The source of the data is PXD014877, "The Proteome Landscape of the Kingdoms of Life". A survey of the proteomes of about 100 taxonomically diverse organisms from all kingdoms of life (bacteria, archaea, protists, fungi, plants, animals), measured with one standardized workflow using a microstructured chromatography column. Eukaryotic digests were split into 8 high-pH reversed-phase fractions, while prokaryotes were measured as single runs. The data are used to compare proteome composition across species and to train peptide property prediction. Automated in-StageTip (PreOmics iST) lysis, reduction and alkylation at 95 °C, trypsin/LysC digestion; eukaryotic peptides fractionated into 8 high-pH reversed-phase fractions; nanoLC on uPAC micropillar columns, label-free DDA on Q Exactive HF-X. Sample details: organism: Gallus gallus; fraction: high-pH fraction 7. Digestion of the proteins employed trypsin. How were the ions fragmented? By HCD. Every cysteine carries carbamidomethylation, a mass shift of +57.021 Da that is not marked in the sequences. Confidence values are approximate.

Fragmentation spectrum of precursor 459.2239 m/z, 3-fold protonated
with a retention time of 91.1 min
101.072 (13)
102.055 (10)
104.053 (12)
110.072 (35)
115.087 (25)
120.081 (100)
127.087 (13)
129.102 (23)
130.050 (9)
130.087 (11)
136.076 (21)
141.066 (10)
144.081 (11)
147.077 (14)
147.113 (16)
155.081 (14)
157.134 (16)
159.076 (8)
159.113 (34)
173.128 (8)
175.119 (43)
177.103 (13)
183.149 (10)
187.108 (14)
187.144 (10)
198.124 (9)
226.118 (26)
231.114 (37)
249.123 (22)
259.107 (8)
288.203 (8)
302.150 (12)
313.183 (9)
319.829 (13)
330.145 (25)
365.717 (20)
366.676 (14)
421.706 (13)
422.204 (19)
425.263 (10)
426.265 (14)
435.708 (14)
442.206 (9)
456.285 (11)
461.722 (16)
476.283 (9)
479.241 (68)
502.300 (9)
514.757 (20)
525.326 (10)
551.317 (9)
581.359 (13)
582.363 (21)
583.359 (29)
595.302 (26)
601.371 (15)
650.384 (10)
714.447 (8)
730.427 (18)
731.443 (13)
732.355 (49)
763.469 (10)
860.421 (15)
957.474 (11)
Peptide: EFAAPQHCLFR (confidence 0.98)
Molecular formula: C62H90N18O16S
Mass error: -0.3 ppm
Intensity explained: 40%
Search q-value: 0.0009
Protein: 2',5'-phosphodiesterase 12 (PDE12, A0A8V1A6Z8)
Neutral mass: 1374.650 Da
Peak annotations: 101.072 = imm Q; 102.055 = a1; 110.072 = imm H; 120.081 = imm F; 175.119 = y1; 249.123 = a2; 259.107 = b2-H2O; 330.145 = b3-H2O; 422.204 = y6-NH3++; 479.241 = y7++; 514.757 = y8++; 595.302 = y4; 732.355 = y5; 860.421 = y6; 957.474 = y7